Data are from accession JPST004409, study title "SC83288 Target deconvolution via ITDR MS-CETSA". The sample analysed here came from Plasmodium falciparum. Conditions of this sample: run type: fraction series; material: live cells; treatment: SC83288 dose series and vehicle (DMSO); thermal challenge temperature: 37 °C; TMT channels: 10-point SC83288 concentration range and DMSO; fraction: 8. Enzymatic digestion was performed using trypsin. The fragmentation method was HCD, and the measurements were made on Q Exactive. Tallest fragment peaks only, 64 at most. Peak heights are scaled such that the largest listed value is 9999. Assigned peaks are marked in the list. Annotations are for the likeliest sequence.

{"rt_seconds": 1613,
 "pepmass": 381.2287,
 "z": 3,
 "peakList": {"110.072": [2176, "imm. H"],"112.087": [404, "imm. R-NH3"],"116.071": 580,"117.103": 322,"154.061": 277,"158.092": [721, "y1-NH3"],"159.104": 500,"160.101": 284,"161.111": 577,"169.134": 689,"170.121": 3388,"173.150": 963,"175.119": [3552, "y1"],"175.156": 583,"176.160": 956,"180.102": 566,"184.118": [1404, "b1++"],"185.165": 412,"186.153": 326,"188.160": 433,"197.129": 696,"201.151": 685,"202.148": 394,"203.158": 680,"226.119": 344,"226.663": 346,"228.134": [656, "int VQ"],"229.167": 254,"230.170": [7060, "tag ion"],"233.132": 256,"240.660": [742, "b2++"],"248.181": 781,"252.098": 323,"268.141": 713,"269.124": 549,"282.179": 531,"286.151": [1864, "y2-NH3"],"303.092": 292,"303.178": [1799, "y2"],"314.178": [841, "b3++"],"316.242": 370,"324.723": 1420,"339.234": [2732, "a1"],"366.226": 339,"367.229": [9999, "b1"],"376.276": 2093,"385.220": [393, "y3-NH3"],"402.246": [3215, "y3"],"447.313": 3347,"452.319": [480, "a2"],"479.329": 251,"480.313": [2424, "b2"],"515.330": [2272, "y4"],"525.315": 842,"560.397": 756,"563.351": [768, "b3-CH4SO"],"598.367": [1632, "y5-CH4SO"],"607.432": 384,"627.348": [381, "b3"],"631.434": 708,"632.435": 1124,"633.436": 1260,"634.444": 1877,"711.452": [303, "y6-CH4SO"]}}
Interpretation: [TMT6plex]-HLM[Oxidation]IVQR (prob. 99%)
Calculated mass: 1140.6640 Da | Share of listed intensity explained: 59% | Bond coverage: 6 of 6 | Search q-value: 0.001 | Species: Plasmodium falciparum | Measured neutral mass: 1140.664 Da | Order not shown by the fragments: none